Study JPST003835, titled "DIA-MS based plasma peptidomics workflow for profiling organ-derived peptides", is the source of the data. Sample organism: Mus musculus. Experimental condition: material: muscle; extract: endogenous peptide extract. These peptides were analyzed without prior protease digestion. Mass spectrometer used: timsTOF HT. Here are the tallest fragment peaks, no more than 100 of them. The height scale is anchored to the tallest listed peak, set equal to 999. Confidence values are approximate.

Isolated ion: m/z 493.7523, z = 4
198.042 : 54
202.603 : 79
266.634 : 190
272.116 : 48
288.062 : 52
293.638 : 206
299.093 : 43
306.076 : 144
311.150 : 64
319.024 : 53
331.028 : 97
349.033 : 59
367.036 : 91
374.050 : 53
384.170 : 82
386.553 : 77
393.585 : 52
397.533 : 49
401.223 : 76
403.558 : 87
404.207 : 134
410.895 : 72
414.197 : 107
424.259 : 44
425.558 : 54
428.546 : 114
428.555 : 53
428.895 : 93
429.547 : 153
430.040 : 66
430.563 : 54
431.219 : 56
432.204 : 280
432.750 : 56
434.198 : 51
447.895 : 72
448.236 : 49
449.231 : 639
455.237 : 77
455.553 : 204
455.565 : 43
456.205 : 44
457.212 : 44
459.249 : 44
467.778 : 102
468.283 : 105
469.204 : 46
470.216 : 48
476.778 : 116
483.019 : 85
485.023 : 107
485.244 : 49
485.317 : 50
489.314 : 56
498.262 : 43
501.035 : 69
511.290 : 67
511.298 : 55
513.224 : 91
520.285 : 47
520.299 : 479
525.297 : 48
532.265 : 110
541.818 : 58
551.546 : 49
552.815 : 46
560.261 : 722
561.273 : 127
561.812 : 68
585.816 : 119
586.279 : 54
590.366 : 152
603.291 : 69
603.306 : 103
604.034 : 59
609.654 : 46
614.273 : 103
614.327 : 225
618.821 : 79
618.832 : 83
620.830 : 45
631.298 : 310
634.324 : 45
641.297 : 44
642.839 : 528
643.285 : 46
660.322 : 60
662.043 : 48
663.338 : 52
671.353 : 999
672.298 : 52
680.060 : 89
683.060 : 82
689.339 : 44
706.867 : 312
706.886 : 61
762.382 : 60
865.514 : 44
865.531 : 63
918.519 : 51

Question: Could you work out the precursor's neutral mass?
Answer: 1970.980 Da, which is the difference m/z − 1.00728 multiplied by 4.

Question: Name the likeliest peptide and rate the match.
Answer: MRGSQAGGGMSSFKTRVKS
Posterior probability: 0.99
Competing matches: none found

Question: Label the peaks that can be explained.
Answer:
* 489.314 = y4
* 590.366 = y5
* 865.531 = y7
* 476.778 = y8²⁺
* 520.299 = y9²⁺
* 585.816 = y10²⁺
* 614.327 = y11²⁺
* 642.839 = y12²⁺
* 428.895 = y12³⁺
* 671.353 = y13²⁺
* 447.895 = y13³⁺
* 706.867 = y14²⁺
* 432.204 = b4
* 560.261 = b5
* 631.298 = b6
* 424.259 = y7-H2O²⁺
* 467.778 = y8-H2O²⁺
* 511.290 = y9-H2O²⁺
* 634.324 = y12-NH3²⁺
* 762.382 = y15-NH3²⁺
* 414.197 = b4-H2O
* 272.116 = b5-NH3²⁺
* 614.273 = b6-NH3
* 404.207 = a4
* 532.265 = a5
* 603.306 = a6
* 485.317 = int KTRV
* 468.283 = y8-H2O²⁺+i

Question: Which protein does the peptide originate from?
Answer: Seminal vesicle secretory protein 5 (Svs5, P30933), residues 100 to 118.